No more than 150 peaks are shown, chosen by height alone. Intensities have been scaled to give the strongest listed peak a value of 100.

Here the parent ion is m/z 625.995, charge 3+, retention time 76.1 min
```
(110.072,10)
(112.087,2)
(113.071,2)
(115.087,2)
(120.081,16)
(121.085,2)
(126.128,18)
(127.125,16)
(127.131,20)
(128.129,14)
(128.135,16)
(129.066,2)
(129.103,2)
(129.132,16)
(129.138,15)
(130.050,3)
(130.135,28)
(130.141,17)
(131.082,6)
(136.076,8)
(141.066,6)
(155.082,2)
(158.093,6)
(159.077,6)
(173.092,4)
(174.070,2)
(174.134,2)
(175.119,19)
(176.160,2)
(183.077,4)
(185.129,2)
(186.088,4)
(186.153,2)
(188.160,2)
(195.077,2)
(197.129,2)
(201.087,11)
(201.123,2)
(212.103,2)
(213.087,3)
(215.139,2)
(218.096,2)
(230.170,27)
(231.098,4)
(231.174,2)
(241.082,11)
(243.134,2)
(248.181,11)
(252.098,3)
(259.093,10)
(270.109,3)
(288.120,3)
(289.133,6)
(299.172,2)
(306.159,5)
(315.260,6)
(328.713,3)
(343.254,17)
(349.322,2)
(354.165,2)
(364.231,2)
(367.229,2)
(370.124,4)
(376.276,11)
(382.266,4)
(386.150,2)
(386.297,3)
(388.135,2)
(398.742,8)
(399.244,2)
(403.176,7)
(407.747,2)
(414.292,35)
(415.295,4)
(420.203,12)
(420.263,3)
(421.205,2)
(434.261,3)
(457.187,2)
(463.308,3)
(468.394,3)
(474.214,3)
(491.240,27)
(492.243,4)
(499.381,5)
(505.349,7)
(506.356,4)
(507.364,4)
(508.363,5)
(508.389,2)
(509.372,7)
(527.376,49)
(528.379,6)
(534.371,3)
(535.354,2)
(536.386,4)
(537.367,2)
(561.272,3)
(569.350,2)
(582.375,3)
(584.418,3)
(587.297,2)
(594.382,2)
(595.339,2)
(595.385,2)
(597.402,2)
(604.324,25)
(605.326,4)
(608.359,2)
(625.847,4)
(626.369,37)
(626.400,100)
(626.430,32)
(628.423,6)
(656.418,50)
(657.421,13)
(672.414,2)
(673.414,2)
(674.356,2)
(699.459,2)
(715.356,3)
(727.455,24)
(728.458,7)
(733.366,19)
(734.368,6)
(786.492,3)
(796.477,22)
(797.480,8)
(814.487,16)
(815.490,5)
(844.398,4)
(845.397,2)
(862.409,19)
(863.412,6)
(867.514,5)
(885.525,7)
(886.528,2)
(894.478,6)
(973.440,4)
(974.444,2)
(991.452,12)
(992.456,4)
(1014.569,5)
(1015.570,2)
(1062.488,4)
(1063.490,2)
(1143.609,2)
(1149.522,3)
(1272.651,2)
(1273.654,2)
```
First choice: [TMT6plex]-LALEASAEEELANMR, 99%
Molecular formula: C76[13C]4H135N20[15N]O28S | Matched intensity: 67% | Bonds covered: 14 of 14 | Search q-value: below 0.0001 | Neutral mass: 1874.963 Da | Order not fixed by the main ion series: none
Marked peaks: 656.42 b4, 527.38 b3, 414.29 b2, 130.14 reporter, 230.17 whole tag, 491.24 y4, 604.32 y5, 727.46 b5, 796.48 b6-H2O, 127.13 reporter, 862.41 y7, 733.37 y6, 175.12 y1, 126.13 reporter, 130.14 reporter, 343.25 b1, 127.13 reporter, 129.13 reporter, 128.14 reporter, 814.49 b6, 129.14 reporter, 128.13 reporter, 657.42 b4 13C, 991.45 y8, 420.20 y3, 241.08 internal-EE-H2O, 201.09 internal-EA, 259.09 internal-EE, 797.48 b6-H2O 13C, 403.18 y3-NH3, 728.46 b5 13C, 885.53 b7, 528.38 b3 13C, 159.08 internal-AS, 863.41 y7 13C, 141.07 internal-AS-H2O, 158.09 y1-NH3, 131.08 internal-AS-CO, 315.26 a1, 628.42 a4, 289.13 y2-NH3, 734.37 y6 13C, 815.49 b6 13C, 867.51 b7-H2O, 306.16 y2, 1014.57 b8, 499.38 a3, 1062.49 y9, 992.46 y8 13C, 231.10 internal-EE-CO, 844.40 y7-H2O, 415.30 b2 13C, 492.24 y4 13C, 605.33 y5 13C, 973.44 y8-H2O, 173.09 internal-EA-CO, 183.08 internal-EA-H2O, 186.09 internal-AN, 370.12 internal-EEE-H2O, 270.11 internal-EAS-H2O, 386.30 a2, 1149.52 y10, 786.49 a6, 288.12 internal-EAS, 474.21 y4-NH3, 715.36 y6-H2O, 699.46 a5, 215.14 internal-LE-CO, 1063.49 y9 13C, 1015.57 b8 13C, 974.44 y8-H2O 13C, 112.09 R-NH3 immonium, 587.30 y5-NH3, 421.21 y3 13C, 243.13 internal-LE, 388.14 internal-EEE, 185.13 internal-AL, 1143.61 b9, 299.17 internal-LAN, 886.53 b7 13C, 231.17 whole tag 13C, 845.40 y7-H2O 13C, 1272.65 b10, 1273.65 b10 13C

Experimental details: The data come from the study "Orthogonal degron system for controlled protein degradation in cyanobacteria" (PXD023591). Material from Synechococcus elongatus PCC 7942 = FACHB-805 was analysed. Recorded for this sample: strain: PCC 7942; method: TMT labelling, nanoLC-MS/MS Q Exactive HF-X, HCD DDA; mixed conditions: uninduced, 2 h induced, 4 h induced degron system (3 replicates each). Proteins were proteolysed with trypsin.